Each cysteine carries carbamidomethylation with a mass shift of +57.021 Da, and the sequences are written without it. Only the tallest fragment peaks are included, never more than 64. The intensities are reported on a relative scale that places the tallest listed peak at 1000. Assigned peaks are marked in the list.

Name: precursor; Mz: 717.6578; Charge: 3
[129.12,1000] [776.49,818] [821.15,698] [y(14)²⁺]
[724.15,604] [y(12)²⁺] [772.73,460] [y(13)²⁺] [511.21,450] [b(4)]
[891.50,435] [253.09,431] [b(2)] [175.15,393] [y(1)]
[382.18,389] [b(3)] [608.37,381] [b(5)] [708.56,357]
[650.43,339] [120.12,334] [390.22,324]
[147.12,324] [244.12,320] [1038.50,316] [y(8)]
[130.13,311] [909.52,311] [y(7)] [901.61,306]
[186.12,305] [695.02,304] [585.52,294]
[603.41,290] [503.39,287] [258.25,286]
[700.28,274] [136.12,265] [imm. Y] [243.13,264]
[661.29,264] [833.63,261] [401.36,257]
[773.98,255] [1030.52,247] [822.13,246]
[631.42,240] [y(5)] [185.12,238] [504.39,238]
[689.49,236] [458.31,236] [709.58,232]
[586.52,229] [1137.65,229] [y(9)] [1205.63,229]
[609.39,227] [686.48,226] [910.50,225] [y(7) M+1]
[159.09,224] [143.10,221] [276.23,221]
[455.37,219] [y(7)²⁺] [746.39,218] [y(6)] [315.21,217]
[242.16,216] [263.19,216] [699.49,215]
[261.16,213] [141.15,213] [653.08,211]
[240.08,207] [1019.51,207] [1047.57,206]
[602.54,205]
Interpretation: DHEEPPPPDVEYDAEKQR (99%)
Explained intensity: 30%; Bonds covered: 11 of 17; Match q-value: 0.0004; Species: Exaiptasia diaphana

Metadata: The material is from Exaiptasia diaphana. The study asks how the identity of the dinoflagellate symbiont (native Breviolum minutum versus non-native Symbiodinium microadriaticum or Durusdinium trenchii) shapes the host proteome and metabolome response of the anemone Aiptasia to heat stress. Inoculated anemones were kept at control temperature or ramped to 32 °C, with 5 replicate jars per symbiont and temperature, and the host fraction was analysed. The sample: material: host tissue fraction (symbionts removed). The proteins had been digested by trypsin. Data were collected with HCD fragmentation on Orbitrap Fusion Lumos. Fragments were measured at unit resolution, so match them within 0.5 m/z.